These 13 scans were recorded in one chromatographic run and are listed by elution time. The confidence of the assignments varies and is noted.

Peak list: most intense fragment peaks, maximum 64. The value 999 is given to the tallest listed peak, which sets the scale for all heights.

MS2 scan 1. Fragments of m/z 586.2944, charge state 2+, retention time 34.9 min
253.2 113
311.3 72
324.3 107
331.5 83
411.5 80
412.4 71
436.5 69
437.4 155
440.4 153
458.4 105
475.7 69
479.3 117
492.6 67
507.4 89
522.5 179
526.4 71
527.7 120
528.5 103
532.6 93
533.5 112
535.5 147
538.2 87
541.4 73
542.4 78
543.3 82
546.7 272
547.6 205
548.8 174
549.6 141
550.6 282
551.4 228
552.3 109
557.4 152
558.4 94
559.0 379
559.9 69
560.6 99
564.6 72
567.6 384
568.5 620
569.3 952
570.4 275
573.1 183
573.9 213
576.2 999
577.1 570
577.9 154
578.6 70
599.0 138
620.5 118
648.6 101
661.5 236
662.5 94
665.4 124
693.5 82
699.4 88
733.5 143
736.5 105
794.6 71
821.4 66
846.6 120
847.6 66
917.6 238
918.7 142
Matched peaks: -
Match: no reliable match

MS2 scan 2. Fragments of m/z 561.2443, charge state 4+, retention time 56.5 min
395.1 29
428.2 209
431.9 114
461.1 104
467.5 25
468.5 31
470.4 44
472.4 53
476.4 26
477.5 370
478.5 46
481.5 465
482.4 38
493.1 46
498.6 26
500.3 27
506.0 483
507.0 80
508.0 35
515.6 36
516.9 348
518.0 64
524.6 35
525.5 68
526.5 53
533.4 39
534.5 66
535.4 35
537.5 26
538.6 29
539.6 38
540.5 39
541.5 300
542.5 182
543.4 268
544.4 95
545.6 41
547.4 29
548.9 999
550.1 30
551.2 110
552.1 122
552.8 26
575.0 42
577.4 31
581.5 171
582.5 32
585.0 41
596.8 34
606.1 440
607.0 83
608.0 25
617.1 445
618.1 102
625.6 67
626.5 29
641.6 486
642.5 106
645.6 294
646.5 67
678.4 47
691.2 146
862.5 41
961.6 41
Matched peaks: 641.6: y12++, 506.0: y9++, 481.5: b8++, 617.1: b11++, 606.1: y11++, 477.5: y8++, 516.9: b9++, 541.5: y10++, 645.6: b12++, 428.2: y12+++, 581.5: b10++, 691.2: y13++, 431.9: b7++, 461.1: y13+++
Match: C[Carbamidomethyl]HC[Carbamidomethyl]SPGYVAEAGPPHC[Carbamidomethyl]TAKE[Methyl]
Reliability: uncertain
Next best: C[Carbamidomethyl]HC[Carbamidomethyl]SPGYVAEAGPPHC[Carbamidomethyl]TAK[Methyl]E (outside chance)
These differ only in where the modification sits.
From protein: Latent-transforming growth factor beta-binding protein 2 (LTBP2, Q14767)

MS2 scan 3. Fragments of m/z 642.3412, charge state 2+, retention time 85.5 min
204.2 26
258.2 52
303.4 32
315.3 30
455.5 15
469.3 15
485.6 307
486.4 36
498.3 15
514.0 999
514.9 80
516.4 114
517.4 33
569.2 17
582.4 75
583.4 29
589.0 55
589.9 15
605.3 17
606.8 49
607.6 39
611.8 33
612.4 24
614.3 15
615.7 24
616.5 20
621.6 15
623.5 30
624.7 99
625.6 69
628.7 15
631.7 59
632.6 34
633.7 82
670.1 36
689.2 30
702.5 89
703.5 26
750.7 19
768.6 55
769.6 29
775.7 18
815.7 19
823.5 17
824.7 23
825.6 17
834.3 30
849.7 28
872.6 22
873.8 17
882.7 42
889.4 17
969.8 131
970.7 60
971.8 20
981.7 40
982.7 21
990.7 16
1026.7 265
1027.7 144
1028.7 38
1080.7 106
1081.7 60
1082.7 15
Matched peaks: 514.0: y11++, 485.6: y10++, 1026.7: y11+, 1027.7: y11+ iso1, 969.8: y10+, 516.4: y6+, 1080.7: b11+, 702.5: y7+, 633.7: precursor-H2O++, 582.4: b6+, 1081.7: b11+ iso1, 970.7: y10+ iso1, 768.6: b7+, 258.2: b2+, 882.7: b9+, 981.7: b10+, 517.4: y6+ iso1, 303.4: y3+, 315.3: b3+, 769.6: b7+ iso1, 583.4: b6+ iso1, 204.2: y2+, 703.5: y7+ iso1, 872.6: y9+, 982.7: b10+ iso1
Match: AWGPGLE[Carbamidomethyl]GGVVGK
Reliability: probable
Molecular formula: C58H90N16O17; Mass error: +0.7 ppm; Bond coverage: 8 of 12; From protein: Filamin-A (FLNA, P21333); Stretches of unproven order: A1-W2, G5-L6, G12-K13

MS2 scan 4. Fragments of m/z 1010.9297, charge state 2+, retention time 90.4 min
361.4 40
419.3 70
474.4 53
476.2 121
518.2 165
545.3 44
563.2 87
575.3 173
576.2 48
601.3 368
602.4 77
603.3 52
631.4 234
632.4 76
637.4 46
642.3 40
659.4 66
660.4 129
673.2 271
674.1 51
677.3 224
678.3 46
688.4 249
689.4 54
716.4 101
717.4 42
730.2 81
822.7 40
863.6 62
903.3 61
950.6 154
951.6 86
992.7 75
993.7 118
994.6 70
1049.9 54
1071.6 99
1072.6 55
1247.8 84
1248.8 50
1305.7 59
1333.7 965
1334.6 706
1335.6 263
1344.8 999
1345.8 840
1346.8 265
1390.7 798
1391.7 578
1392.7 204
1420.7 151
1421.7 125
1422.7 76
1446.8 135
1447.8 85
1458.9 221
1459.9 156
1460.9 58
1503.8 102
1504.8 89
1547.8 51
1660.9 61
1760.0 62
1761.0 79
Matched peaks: 1333.7: y11+, 1334.6: y11+ iso1, 601.3: y5+, 688.4: b5+, 575.3: b4+, 1420.7: b11+, 1446.8: y12+, 660.4: a5+, 1421.7: b11+ iso1, 476.2: b3+, 716.4: y6+, 1447.8: y12+ iso1, 602.4: y5+ iso1, 863.6: y7+, 1305.7: b10+, 689.4: b5+ iso1, 576.2: b4+ iso1, 717.4: y6+ iso1
Match: [Carbamidomethyl]-C[Carbamidomethyl]EEVIPDEEFDPQNSR
Reliability: outside chance
Next best: C[Carbamidomethyl]EE[Carbamidomethyl]VIPDEEFDPQNSR (outside chance); C[Carbamidomethyl]E[Carbamidomethyl]EVIPDEEFDPQNSR (outside chance); C[Carbamidomethyl]EEVIPD[Carbamidomethyl]EEFDPQNSR (outside chance)
These differ only in where the modification sits.

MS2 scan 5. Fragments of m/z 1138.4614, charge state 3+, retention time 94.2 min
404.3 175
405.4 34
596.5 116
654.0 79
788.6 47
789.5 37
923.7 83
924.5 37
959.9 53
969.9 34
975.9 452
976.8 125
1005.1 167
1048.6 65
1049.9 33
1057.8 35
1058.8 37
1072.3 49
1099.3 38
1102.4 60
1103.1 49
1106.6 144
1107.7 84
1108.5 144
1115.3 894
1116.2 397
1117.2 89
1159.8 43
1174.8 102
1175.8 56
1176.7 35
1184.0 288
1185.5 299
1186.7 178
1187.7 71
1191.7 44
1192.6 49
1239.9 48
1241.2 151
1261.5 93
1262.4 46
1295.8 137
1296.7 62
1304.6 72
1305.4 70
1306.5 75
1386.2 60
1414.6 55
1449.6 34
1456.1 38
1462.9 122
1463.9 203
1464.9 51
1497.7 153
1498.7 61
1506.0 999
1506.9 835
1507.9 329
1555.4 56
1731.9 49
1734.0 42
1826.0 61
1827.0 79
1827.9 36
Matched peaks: 1506.0: b25++ or y25++, 1115.3: y18++, 975.9: y24+++, 1185.5: b10+, 1184.0: y19++, 1186.7: b10+ iso1, 404.3: y3+, 1497.7: b13+, 1462.9: y24++, 596.5: y9++, 923.7: y14++, 654.0: y10++, 1306.5: y10+, 1048.6: b9+, 1498.7: b13+ iso1, 1731.9: b15+, 1103.1: b19-H2O++, 788.6: y6+, 1191.7: y9+, 405.4: y3+ iso1
Match: C[Pyro-carbamidomethyl]VC[Carbamidomethyl]SPGYQLHPSQAYC[Carbamidomethyl]TDDNEC[Carbamidomethyl]LRDPC[Carbamidomethyl]K
Reliability: uncertain

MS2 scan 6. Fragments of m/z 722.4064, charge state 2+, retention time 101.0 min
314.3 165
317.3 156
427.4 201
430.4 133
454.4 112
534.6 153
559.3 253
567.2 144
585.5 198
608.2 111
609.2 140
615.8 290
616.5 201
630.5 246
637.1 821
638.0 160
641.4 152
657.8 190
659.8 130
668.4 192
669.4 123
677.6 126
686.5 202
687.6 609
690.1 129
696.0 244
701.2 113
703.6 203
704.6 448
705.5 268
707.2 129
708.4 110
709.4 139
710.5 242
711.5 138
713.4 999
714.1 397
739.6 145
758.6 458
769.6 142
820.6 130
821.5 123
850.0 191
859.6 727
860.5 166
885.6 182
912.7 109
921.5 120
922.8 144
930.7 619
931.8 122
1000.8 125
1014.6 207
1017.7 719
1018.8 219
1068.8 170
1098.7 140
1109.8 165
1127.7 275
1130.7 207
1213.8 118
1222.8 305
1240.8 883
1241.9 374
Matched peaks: -
Match: no peptide assigned

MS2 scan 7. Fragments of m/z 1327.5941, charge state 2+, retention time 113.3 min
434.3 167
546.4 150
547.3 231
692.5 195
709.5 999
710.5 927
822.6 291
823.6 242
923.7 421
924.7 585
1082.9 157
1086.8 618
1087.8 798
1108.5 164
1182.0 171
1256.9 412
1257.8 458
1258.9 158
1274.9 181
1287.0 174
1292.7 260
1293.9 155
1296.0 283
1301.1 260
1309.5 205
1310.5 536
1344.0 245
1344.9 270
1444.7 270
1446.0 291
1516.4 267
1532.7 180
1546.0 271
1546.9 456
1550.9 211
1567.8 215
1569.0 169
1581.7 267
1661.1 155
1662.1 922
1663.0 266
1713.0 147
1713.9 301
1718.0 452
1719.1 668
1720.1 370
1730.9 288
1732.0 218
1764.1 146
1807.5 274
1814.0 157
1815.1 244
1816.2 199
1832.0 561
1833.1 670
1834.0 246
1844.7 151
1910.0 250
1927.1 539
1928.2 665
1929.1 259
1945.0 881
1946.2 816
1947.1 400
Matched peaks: 709.5: b6+, 1662.1: y15+, 1945.0: b18+, 1946.2: y18+, 1087.8: y9+, 1833.1: y17+, 1719.1: y16+, 1928.2: b18-H2O+ iso1, 924.7: y8+, 1832.0: b17+, 1927.1: b18-H2O+, 1257.8: y11+, 1546.9: y14+, 1947.1: y18+ iso1, 1720.1: y16+ iso1, 1713.9: b16-NH3+, 1446.0: y13+, 822.6: b7+, 1730.9: b16+, 1344.9: y12+, 1663.0: y15+ iso1, 1292.7: b12-H2O+, 1834.0: y17+ iso1, 823.6: y7+, 1732.0: b16+ iso1, 1567.8: b15+, 1550.9: b15-NH3+, 692.5: b6-NH3+ or y6-H2O+, 1569.0: b15+ iso1, 434.3: y4+, 1108.5: b10+, 1258.9: y11+ iso1, 1082.9: y20++, 1814.0: b17-H2O+, 1293.9: b12-H2O+ iso1, 1713.0: b16-H2O+
Match: DC[Carbamidomethyl]SQAM[Oxidation]LNGDTTSGLYTIYLN[Deamidated]GDK
Reliability: favoured
Next best: DC[Carbamidomethyl]SQAM[Oxidation]LNGDTTSGLYTIYLNGDK via the M+1 peak (outside chance)
A deamidated peptide is hard to tell from a heavier isotope of the unmodified one.
From protein: Tenascin (TNC, P24821)

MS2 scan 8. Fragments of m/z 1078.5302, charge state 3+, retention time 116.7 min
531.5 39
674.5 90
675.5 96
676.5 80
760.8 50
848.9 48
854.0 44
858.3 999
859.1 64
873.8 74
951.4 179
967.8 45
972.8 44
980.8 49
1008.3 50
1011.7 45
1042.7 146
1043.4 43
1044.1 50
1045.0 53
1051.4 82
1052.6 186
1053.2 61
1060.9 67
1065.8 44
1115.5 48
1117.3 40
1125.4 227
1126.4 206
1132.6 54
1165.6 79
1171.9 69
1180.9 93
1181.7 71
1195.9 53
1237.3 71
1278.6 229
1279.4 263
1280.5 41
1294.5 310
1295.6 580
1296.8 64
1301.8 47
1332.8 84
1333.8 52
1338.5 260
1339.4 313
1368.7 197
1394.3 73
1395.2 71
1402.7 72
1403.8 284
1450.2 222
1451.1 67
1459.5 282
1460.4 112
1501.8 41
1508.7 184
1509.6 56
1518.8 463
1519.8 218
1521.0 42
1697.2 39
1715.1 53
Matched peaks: 858.3: y17++, 1295.6: y25-H2O++, 1518.8: b14+, 1459.5: b28++, 1450.2: b28-H2O++, 1519.8: b14+ iso1, 1368.7: y26++, 1508.7: b29++, 951.4: y19++, 1042.7: y21-H2O++, 1180.9: b22++, 1332.8: b12+, 1051.4: y21++, 1402.7: b27++, 1132.6: b10+, 1195.9: y23++, 1333.8: b12+ iso1, 1008.3: y20++, 972.8: y10+, 531.5: y5+
Match: ANQAIQM[Oxidation]AC[Carbamidomethyl]QSLGEPGC[Carbamidomethyl]TQ[Deamidated]AQVLSAATIVAK
Reliability: uncertain
Next best: ANQAIQM[Oxidation]AC[Carbamidomethyl]QSLGEPGC[Carbamidomethyl]TQAQ[Deamidated]VLSAATIVAK (outside chance)
These differ only in where the modification sits.

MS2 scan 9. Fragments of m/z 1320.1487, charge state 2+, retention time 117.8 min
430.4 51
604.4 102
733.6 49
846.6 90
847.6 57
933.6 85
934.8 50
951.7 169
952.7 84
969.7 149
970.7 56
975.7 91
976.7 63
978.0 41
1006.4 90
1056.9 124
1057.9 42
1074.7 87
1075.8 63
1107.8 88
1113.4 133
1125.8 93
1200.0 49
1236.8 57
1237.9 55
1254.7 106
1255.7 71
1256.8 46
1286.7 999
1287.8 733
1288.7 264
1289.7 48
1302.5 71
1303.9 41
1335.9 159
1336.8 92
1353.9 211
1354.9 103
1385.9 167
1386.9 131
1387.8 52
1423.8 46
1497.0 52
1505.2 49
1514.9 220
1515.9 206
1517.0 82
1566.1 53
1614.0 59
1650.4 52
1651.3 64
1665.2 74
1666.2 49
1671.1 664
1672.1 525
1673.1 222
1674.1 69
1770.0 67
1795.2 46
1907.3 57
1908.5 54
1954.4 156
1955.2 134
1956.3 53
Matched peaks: 1286.7: y11+, 1287.8: y11+ iso1, 1671.1: y15+, 1672.1: y15+ iso1, 1514.9: y13+, 1353.9: b14+, 1515.9: y13+ iso1, 951.7: b10-H2O+, 1385.9: y12+, 1335.9: b14-H2O+, 969.7: b10+, 1113.4: y21++, 1386.9: y12+ iso1, 1056.9: y20++, 1254.7: b13+, 1354.9: b14+ iso1, 604.4: y5+, 1125.8: b12+, 1336.8: b14-H2O+ iso1, 975.7: y8+, 1006.4: y19++, 846.6: y7+, 1107.8: b12-H2O+, 1074.7: y9+, 952.7: b10-H2O+ iso1, 1665.2: b17+, 1255.7: b13+ iso1, 1770.0: y16+, 1075.8: y9+ iso1, 976.7: y8+ iso1, 1614.0: y14+, 1236.8: b13-H2O+, 1907.3: b19+, 847.6: y7+ iso1, 970.7: b10+ iso1, 1237.9: b13-H2O+ iso1, 1566.1: b16+, 1497.0: y13-H2O+, 430.4: y4+, 733.6: y6+, 1666.2: b17+ iso1, 978.0: y18++
Match: LEGDLTGPSVGVEVPDVELEC[Propionamide]PDAK
Reliability: probable
Molecular formula: C113H183N27O43S; Mass error: +5.5 ppm; Bond coverage: 16 of 24; From protein: Neuroblast differentiation-associated protein AHNAK (AHNAK, Q09666); Stretches of unproven order: L1-D4, P8-S9, P15-D16, P22-K25

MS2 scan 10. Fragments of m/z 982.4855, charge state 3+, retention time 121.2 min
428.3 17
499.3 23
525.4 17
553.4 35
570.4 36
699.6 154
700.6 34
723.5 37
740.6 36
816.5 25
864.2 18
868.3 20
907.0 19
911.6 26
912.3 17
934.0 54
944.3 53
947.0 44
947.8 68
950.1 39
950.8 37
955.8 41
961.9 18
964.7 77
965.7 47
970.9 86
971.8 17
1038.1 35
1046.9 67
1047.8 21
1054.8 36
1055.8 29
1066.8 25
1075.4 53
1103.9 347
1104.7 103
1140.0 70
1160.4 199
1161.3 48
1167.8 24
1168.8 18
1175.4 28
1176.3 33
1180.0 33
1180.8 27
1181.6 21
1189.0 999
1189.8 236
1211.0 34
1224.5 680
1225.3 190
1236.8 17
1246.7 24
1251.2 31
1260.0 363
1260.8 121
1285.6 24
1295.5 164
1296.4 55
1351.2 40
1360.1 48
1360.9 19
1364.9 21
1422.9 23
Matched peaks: 1189.0: y22++, 1224.5: y23++, 1260.0: y24++, 1103.9: y20++, 1160.4: y21++, 1295.5: y25++, 699.6: y6+, 947.0: y17++, 1054.8: y20-H3PO4++, 570.4: b6+, 553.4: b6-NH3+, 700.6: y6+ iso1, 1175.4: y23-H3PO4++, 911.6: y16++, 499.3: b5+, 428.3: b4+
Match: LNEAAAGLNQAATELVQAS[Phospho]RGTPQDLAR
Reliability: favoured
Next best: LNEAAAGLNQAATELVQASRGT[Phospho]PQDLAR (outside chance)
These differ only in where the modification sits.
From protein: Talin-1 (TLN1, Q9Y490)

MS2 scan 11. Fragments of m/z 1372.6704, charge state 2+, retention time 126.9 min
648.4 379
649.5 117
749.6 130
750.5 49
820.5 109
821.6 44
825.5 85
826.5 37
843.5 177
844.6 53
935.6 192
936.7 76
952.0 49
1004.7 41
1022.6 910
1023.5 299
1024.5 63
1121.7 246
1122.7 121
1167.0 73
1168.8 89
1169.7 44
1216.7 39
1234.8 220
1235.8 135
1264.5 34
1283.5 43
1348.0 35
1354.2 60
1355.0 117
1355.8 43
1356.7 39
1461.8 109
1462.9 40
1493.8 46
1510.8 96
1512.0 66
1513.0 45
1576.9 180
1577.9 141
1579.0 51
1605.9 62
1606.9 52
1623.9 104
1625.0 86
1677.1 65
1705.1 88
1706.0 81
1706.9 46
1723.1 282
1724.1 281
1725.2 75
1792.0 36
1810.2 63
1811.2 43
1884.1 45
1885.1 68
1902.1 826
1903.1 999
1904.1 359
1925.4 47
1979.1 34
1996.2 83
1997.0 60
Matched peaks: 1903.1: y17+ iso1, 1022.6: y9+, 1902.1: y17+, 648.4: y5+, 1023.5: y9+ iso1, 1723.1: b16+, 1724.1: b16+ iso1, 1121.7: y10+, 1234.8: y11+, 935.6: y8+, 1576.9: y14+, 843.5: b8+, 1577.9: y14+ iso1, 1235.8: y11+ iso1, 749.6: y6+, 1122.7: y10+ iso1, 649.5: y5+ iso1, 1461.8: y13+, 820.5: y7+, 1623.9: b15+, 1510.8: b14+, 1168.8: b11+, 1705.1: b16-H2O+, 1625.0: b15+ iso1, 825.5: b8-H2O+, 1996.2: b19+, 936.7: y8+ iso1, 1885.1: y17-NH3+, 1512.0: b14+ iso1, 1810.2: b17+, 1605.9: b15-H2O+, 1997.0: b19+ iso1, 844.6: b8+ iso1, 750.5: y6+ iso1, 1493.8: b14-NH3+, 1884.1: y17-H2O+, 1169.7: b11+ iso1, 821.6: y7+ iso1, 1811.2: b17+ iso1, 1004.7: y9-H2O+, 1462.9: y13+ iso1, 1216.7: y11-H2O+, 1792.0: b17-H2O+, 1348.0: y12+, 1979.1: b19-NH3+
Match: AEIVTEAEPEVDNLLVSDATPD[Carbamidomethyl]GFR
Reliability: favoured

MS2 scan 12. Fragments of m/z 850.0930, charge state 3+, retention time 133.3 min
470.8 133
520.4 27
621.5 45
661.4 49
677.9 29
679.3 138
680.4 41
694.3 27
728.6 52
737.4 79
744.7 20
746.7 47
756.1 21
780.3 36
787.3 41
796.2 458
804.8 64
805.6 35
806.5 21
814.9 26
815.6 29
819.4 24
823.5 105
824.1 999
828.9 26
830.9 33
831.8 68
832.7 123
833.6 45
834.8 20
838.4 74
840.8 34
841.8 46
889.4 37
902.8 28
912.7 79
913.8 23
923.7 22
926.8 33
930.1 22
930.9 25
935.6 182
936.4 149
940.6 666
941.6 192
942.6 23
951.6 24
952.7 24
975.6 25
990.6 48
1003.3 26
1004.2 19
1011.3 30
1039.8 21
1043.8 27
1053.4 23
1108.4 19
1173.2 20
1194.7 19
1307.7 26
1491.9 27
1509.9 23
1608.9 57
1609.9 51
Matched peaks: -
Match: no peptide assigned

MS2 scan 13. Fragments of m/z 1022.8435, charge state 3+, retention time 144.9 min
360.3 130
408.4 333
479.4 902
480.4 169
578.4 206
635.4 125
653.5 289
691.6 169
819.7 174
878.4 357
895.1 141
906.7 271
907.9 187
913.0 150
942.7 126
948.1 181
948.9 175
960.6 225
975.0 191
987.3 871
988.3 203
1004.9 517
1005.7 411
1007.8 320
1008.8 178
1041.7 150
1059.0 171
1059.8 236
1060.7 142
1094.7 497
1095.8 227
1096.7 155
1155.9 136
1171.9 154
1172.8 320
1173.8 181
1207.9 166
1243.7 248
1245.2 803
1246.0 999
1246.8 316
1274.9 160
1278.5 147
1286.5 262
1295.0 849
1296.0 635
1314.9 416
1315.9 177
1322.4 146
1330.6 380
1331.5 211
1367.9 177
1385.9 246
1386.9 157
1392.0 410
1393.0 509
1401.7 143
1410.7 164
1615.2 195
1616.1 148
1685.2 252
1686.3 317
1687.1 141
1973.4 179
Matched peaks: 479.4: y4+, 987.3: b19++, 1295.0: b25++, 1245.2: b24++, 1004.9: y19++, 1094.7: y10+, 1314.9: b13+, 1330.6: b26++, 408.4: y3+, 1172.8: b11+, 1007.8: y9+, 906.7: y8+, 1243.7: b12+, 1385.9: b14+, 1059.8: b10+, 1095.8: y10+ iso1, 960.6: b9+, 578.4: y5+, 1615.2: b16+, 907.9: y8+ iso1, 1173.8: b11+ iso1, 948.1: y18++, 1973.4: b19+, 1008.8: y9+ iso1, 1367.9: b14-H2O+, 1315.9: b13+ iso1, 819.7: y7+, 691.6: y6+, 480.4: y4+ iso1, 1207.9: y11+, 1386.9: b14+ iso1, 1041.7: b10-H2O+, 1616.1: b16+ iso1, 1401.7: b27-H2O++, 1060.7: b10+ iso1, 895.1: b17++, 1155.9: b11-NH3+, 942.7: b9-H2O+
Match: TEDSGLQTQVIAAATQC[Propionamide]ALSTSQLVAC[Carbamidomethyl]TK
Reliability: favoured

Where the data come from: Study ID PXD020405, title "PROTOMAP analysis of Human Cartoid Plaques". The sample was obtained from Homo sapiens. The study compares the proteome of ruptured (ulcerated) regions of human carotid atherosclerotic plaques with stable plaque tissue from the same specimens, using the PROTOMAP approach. Conditions of this sample: material: carotid atherosclerotic plaque tissue; clinical group: carotid atherosclerosis; method: SDS-PAGE in-gel tryptic digest, label-free LC-MS/MS; fraction: gel band 1. Cleaved with trypsin. Fragmented using CID. Low-resolution MS/MS; allow 0.5 m/z on fragment masses.